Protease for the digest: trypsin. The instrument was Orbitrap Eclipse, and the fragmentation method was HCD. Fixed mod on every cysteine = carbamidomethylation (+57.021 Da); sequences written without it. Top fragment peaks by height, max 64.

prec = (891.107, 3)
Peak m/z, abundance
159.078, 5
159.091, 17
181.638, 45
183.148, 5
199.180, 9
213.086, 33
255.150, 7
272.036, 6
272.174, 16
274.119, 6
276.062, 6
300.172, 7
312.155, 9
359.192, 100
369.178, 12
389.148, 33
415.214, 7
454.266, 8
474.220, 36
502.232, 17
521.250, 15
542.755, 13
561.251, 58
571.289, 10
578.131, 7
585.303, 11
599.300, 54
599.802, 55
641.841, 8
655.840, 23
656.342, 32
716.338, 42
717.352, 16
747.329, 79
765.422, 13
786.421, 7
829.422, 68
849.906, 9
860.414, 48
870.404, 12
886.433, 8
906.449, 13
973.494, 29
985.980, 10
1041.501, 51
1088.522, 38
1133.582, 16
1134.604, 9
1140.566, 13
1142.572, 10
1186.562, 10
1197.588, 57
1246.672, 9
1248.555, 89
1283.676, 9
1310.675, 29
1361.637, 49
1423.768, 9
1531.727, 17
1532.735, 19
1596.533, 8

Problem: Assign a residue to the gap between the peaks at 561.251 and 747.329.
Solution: gap=186.078; residue=tryptophan (W); residue mass=186.079

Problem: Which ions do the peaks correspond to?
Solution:
y3 359.192
y10 1248.555
y6 747.329
b7 829.422
y5 561.251
b11 1197.588
b11++ M+1 599.802
b11++ 599.300
b9 1041.501
y11 1361.637
y7 860.414
b6 716.338
y9 1088.522
y4 474.220
int PD 213.086
int LCD 389.148
b12++ M+1 656.342
y8 973.494
b12 1310.675
b12++ 655.840
int LLCD 502.232
Imm-W 159.091
int LW-CO 272.174
b9++ 521.250
b10 1140.566
b7-CH4SO 765.422
b16++ 906.449
int PDVG 369.178
b13 1423.768
b15++ 849.906
int PDV 312.155
b12-CH4SO 1246.672
b7++ 415.214
int LW 300.172
int CD 276.062
int LC 274.119

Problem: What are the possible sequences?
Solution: VM[+15.9949]RPTDIPDVGLLCDLLWSDPDK, almost certain

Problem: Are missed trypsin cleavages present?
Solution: Missed cleavages: none.